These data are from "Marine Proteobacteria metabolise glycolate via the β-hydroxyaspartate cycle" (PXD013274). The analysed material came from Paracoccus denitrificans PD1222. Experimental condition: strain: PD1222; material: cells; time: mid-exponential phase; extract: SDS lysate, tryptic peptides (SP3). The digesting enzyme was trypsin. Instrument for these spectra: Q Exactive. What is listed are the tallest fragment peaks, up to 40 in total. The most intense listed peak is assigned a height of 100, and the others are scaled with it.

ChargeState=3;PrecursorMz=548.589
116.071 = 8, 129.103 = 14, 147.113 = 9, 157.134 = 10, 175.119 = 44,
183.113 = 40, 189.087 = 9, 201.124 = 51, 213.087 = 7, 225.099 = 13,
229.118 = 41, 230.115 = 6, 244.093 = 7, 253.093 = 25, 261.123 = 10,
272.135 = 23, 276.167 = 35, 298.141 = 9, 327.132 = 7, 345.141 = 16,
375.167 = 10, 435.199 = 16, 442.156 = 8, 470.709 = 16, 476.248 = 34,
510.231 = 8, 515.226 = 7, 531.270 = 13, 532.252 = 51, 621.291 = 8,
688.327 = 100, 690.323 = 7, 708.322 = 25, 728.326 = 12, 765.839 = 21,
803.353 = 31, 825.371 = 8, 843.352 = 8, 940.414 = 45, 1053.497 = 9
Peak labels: 175.119 (y1 +R), 276.167 (y2 +T), 476.248 (y4 +AE), 688.327 (y6 +PD), 803.353 (y7 +D), 940.414 (y8 +H), 470.709 (y8^2), 621.291 (y11^2 +STI), 708.322 (y13^2 +SS), 765.839 (y14^2 +D), 229.118 (b2 +LD), 230.115 (y4-NH3^2), 298.141 (b3-H2O), 201.124 (a2), 189.087 (internal-ST), 213.087 (internal-DP), 225.099 (internal-HD-CO), 253.093 (internal-HD)
Peptide candidates:
1. LDSSSTIHDPDAETR 0.99
Modified residues: none; Calculated monoisotopic mass: 1642.7435 Da; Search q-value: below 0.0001; Measured neutral mass: 1642.745 Da